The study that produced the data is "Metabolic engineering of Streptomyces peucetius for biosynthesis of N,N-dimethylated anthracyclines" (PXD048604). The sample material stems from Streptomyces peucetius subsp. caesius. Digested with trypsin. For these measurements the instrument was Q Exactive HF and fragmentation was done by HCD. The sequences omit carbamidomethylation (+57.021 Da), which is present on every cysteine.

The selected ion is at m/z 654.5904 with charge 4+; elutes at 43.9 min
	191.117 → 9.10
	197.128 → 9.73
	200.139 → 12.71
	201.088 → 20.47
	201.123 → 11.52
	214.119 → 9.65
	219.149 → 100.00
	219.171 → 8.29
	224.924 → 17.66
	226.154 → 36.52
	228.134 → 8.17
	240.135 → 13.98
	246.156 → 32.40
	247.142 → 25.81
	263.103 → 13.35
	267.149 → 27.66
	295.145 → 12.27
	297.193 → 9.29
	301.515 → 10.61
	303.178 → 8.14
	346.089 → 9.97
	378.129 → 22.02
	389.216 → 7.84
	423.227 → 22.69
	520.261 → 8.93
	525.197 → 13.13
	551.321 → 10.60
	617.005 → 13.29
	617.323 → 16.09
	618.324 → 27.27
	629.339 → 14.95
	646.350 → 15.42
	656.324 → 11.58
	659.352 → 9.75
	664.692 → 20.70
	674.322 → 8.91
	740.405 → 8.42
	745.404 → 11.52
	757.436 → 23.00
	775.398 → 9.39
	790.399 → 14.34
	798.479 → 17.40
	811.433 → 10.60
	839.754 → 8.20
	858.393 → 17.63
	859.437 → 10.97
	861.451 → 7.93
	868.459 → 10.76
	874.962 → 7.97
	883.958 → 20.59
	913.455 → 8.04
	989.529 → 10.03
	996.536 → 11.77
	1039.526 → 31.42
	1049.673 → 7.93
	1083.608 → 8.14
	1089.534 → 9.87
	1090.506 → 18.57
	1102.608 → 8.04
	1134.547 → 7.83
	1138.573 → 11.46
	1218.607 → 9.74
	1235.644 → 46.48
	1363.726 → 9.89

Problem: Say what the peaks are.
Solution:
423.227 y3+ +FEK
551.321 y4+ +K
811.433 y6+ +PY
868.459 y7+ +G
1039.526 y9+ +GN
520.261 y9++
1138.573 y10+ +V
1235.644 y11+ +P
618.324 y11++
1363.726 y12+ +K
883.958 y16++
996.536 y18++ +PK
664.692 y18+++
790.399 y21+++ +FDD
247.142 b2+ +VF
1218.607 y11-NH3+
874.962 y16-H2O++
219.149 a2+
297.193 internal PKA
378.129 internal FDD
389.216 internal PYK
525.197 internal FFDD
629.339 internal PKAFGQ

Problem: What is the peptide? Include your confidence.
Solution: VFFDDPKAFGQKPVGNGPYKFEK
Confidence: secure

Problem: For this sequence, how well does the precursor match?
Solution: The calculated m/z equals 654.5878; accordingly, the error equals +4.0 ppm.

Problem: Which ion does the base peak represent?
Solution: Assignment for m/z 219.149: a2+, i.e. the first 2 residues (VF), charge 1+, minus CO.